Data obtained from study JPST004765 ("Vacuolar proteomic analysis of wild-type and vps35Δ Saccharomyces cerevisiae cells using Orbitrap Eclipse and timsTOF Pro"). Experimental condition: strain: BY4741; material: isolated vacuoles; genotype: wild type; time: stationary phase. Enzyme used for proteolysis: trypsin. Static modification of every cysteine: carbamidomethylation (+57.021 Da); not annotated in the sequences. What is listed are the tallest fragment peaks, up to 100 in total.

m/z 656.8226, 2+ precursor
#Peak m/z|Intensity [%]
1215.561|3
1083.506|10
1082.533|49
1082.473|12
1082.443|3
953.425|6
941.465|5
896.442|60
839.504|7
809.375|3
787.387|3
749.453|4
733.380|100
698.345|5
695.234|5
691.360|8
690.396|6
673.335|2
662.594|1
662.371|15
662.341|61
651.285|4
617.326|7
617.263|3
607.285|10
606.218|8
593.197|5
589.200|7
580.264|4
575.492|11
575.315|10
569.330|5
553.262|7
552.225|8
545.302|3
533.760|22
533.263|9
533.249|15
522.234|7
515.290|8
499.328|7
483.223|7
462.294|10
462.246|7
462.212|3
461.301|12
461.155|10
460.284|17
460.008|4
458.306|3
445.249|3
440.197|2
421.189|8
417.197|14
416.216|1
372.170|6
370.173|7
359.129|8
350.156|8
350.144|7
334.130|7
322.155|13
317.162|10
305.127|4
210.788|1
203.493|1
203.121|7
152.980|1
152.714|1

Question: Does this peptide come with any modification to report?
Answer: The answer is no.

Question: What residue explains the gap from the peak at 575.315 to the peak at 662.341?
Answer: Gap: 87.026 | Match: serine (S) | Residue mass: 87.032

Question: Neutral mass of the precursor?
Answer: 1311.631 Da [(m/z − 1.00728) × 2].

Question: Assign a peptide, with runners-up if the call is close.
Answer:
- VMWYASDLATR, 0.99

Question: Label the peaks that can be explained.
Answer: {"203.12": "a2+", "417.20": "b3+", "421.19": "internal WYA", "460.28": "y4+", "533.25": "y9-NH3++", "552.23": "internal MWYA", "575.32": "y5+", "580.26": "b4+", "607.29": "y10++", "651.29": "b5+", "662.34": "y6+", "733.38": "y7+", "896.44": "y8+", "1082.53": "y9+"}

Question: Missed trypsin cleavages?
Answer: Count: 0.

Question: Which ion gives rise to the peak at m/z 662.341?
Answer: It is y6+ at m/z 662.341: the last 6 residues (SDLATR), charge 1+.

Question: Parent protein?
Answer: Glutathione reductase (GLR1, P41921), residues 71 to 81.